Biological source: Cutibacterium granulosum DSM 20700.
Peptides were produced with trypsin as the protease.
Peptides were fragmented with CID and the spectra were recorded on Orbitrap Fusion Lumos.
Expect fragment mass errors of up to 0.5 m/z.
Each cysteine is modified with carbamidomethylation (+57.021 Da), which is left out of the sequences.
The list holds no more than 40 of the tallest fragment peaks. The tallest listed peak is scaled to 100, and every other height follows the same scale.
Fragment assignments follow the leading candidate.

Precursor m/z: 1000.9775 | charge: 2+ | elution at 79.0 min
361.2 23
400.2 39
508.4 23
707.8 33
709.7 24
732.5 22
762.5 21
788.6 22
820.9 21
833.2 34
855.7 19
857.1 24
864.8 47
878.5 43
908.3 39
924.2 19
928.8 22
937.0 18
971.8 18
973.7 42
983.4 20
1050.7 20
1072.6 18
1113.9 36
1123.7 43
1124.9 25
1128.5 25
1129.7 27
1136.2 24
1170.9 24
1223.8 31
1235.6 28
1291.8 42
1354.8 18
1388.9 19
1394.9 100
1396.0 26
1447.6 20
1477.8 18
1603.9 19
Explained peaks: none
Interpretation: not identified
Observed mass: 1999.940 Da